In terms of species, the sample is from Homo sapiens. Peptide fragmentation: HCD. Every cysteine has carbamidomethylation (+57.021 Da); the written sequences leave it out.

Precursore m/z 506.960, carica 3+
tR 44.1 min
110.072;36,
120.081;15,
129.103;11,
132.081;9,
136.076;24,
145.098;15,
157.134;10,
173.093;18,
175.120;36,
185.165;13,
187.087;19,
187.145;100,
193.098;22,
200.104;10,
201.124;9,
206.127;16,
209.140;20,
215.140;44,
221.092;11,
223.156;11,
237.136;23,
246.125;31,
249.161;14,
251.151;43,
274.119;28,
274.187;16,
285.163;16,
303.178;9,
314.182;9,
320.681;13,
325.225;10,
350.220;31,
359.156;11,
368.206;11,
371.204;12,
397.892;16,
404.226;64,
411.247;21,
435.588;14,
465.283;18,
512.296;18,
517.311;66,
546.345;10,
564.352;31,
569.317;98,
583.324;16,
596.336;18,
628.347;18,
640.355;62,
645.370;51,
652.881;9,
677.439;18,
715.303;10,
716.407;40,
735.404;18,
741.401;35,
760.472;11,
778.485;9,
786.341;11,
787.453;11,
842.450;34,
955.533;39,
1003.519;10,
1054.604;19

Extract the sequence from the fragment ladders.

With a charge of 3+, the precursor at m/z 506.960 amounts to 1517.858 Da as a neutral molecule.

The y series goes from the C-terminus, and its starting value is water plus a proton (19.018):
y1 175.120: +156.102 = R
y2 274.187: +99.067 = V
y3 411.247: +137.060 = H
y4 512.296: +101.049 = T
y5 569.317: +57.021 = G
y6 640.355: +71.038 = A
y7 741.401: +101.046 = T
y8 842.450: +101.049 = T
y9 955.533: +113.083 = L/I
y10 1054.604: +99.071 = V
From the last y ion up to MH+: 464.26 = a gap, not read here

The b series goes from the N-terminus, and its starting value is a proton (1.007):
b2 215.140: +214.133 = a mass that would fit L/I + T
b4 465.283: +250.143 = a mass that would fit H + L/I
b5 564.352: +99.069 = V
b6 677.439: +113.087 = L/I
b7 778.485: +101.046 = T

These singly charged ions give only part of the sequence: [214.133 Da][250.143 Da]VLTTAGTHVR. L is written for L/I.

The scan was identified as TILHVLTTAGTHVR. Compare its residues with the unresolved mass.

TI accounts for the 214.133 gap (calc. 214.132).
LH accounts for the 250.143 gap (calc. 250.143).
Calculated mass 1517.868 Da; observed 1517.858 Da.

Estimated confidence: 0.90
Ions assigned: Imm-H (110.072), internal TA-28 (145.098), internal TA (173.093), y1 (175.120), a2 (187.145), y3^2 (206.127), internal HV-28 (209.140), b2 (215.140), internal LH-28 (223.156), internal HV (237.136), internal LH (251.151), y2 (274.187), y5^2 (285.163), y6^2 (320.681), internal LHV (350.220), y7^2 (371.204), y11^3 (397.892), y3 (411.247), y12^3 (435.588), b4 (465.283), y4 (512.296), b5-18 (546.345), b5 (564.352), y5 (569.317), y11^2 (596.336), y6 (640.355), y12^2 (652.881), b6 (677.439), y7 (741.401), b7-18 (760.472), b7 (778.485), y8 (842.450), y9 (955.533), y10 (1054.604)